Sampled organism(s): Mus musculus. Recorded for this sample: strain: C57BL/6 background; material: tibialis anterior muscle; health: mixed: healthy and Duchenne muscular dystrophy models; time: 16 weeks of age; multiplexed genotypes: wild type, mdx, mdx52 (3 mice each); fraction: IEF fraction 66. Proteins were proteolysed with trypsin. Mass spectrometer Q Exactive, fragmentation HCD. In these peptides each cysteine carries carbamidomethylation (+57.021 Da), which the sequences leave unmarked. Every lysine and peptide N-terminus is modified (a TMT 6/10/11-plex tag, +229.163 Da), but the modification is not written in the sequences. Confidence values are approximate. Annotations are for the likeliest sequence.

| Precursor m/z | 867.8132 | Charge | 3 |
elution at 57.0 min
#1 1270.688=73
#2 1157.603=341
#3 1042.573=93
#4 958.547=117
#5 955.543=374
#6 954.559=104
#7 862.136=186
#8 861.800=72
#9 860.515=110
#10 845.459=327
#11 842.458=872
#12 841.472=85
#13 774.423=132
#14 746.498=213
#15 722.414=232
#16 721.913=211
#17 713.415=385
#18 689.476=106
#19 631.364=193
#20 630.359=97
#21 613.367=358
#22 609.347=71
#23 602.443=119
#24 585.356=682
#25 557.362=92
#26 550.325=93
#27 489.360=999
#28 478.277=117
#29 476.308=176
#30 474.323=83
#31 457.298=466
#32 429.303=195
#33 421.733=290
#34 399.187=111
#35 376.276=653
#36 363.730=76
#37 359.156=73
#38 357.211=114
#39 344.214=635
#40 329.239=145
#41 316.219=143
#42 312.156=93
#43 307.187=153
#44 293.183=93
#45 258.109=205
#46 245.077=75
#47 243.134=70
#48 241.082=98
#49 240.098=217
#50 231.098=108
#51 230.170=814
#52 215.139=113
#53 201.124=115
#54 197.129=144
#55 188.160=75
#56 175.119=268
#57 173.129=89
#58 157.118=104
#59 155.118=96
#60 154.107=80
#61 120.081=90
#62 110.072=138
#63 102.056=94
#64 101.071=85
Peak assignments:
| m/z | ion |
|---|---|
| 101.07 | Imm-Q |
| 102.06 | Imm-E |
| 175.12 | y1 |
| 230.17 | whole tag |
| 240.10 | E[+14.0157]GG-18 internal |
| 258.11 | E[+14.0157]GG internal |
| 316.22 | a1 |
| 344.21 | b1 |
| 359.16 | TEQ internal |
| 429.30 | a2 |
| 457.30 | b2 |
| 557.36 | a3 |
| 585.36 | b3 |
| 713.42 | b4 |
| 842.46 | b5 |
| 860.52 | y6 |
| 862.14 | p-17^3 |
| 955.54 | b6 |
| 1042.57 | b7 |
| 1157.60 | b8 |
| 1270.69 | b9 |
Proposed peptides:
  NLQQEISDLTEQIAE[+14.0157]GGKR (confidence 0.85)
Mods: methylation on E15
Formula: C105[13C]8H191N29[15N]2O38
Observed mass: 2600.418 Da